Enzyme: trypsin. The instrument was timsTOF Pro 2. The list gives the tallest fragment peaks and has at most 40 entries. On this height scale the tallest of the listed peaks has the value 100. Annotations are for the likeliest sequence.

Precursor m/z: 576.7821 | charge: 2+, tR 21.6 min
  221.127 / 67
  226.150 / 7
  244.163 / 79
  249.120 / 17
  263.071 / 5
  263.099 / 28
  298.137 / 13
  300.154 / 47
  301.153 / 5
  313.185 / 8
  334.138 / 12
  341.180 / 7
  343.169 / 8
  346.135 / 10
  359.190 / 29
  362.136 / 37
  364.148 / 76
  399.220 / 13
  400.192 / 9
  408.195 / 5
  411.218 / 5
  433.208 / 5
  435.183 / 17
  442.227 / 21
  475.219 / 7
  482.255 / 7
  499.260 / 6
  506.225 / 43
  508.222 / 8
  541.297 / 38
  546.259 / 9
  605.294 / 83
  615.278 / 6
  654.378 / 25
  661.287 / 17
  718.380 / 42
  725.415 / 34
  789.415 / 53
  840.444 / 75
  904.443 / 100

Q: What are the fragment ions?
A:
- y(2), 244.163
- y(3), 359.190
- y(4), 506.225
- y(5), 605.294
- y(6), 718.380
- y(7), 789.415
- y(8), 904.443
- b(2), 249.120
- b(3), 364.148
- b(4), 435.183
- y(3)-H2O, 341.180
- y(4)-CH4SO, 442.227
- y(5)-CH4SO, 541.297
- y(6)-CH4SO, 654.378
- y(7)-CH4SO, 725.415
- y(8)-CH4SO, 840.444
- b(3)-H2O, 346.135
- a(2), 221.127
- FD internal, 263.099
- DAI internal, 300.154
- FDA internal, 334.138
- VM[Oxidation]D internal, 362.136
- DAIV internal, 399.220
- IVM[Oxidation]D internal, 475.219

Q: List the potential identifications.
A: TFDAIVM[Oxidation]DPK
Confidence: near certain, 99%
Runners-up: -